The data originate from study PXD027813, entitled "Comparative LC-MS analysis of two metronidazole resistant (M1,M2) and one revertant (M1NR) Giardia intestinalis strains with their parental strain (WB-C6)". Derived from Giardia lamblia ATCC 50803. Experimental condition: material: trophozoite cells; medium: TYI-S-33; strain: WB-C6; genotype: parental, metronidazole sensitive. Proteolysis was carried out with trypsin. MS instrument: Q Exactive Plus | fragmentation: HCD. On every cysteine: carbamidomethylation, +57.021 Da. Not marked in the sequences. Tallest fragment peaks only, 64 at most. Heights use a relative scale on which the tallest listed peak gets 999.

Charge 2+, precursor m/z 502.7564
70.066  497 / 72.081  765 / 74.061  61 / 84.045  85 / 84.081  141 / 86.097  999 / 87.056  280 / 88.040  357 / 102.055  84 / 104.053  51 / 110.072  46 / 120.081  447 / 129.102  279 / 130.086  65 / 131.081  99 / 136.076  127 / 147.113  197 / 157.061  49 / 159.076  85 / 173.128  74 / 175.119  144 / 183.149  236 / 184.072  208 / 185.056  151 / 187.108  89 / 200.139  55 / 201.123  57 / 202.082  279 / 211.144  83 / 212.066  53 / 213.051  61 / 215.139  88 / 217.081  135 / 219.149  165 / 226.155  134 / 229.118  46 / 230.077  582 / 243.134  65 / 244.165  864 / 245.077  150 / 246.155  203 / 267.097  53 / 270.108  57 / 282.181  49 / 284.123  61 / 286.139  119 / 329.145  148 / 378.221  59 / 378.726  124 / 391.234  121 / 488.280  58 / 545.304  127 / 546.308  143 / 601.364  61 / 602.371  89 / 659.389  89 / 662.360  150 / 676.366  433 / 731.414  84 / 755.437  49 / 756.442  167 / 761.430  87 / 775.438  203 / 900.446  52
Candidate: NDVGDLFPK
How sure: almost certain, 99%
Also possible: -
Formula: C45H69N11O15 | Calculated monoisotopic mass: 1003.4975 Da | Matched intensity: 64% | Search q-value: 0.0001
Labelled peaks:
70.066  497 [Imm-P] / 72.081  765 [Imm-V] / 74.061  61 [?] / 84.045  85 [?] / 84.081  141 [Imm-K-NH3] / 86.097  999 [Imm-L/I] / 87.056  280 [a1] / 88.040  357 [Imm-D] / 102.055  84 [?] / 104.053  51 [?] / 110.072  46 [?] / 120.081  447 [Imm-F] / 129.102  279 [y1-H2O] / 130.086  65 [y1-NH3] / 131.081  99 [?] / 136.076  127 [?] / 147.113  197 [y1] / 157.061  49 [?] / 159.076  85 [?] / 173.128  74 [?] / 175.119  144 [?] / 183.149  236 [?] / 184.072  208 [?] / 185.056  151 [?] / 187.108  89 [?] / 200.139  55 [?] / 201.123  57 [internal DL-CO] / 202.082  279 [a2] / 211.144  83 [?] / 212.066  53 [b2-H2O] / 213.051  61 [b2-NH3] / 215.139  88 [?] / 217.081  135 [?] / 219.149  165 [?] / 226.155  134 [y2-H2O] / 229.118  46 [internal DL] / 230.077  582 [b2] / 243.134  65 [?] / 244.165  864 [y2] / 245.077  150 [?] / 246.155  203 [?] / 267.097  53 [?] / 270.108  57 [?] / 282.181  49 [?] / 284.123  61 [?] / 286.139  119 [internal GDL] / 329.145  148 [b3] / 378.221  59 [?] / 378.726  124 [?] / 391.234  121 [y3] / 488.280  58 [?] / 545.304  127 [?] / 546.308  143 [?] / 601.364  61 [?] / 602.371  89 [?] / 659.389  89 [?] / 662.360  150 [?] / 676.366  433 [y6] / 731.414  84 [?] / 755.437  49 [?] / 756.442  167 [?] / 761.430  87 [?] / 775.438  203 [y7] / 900.446  52 [?]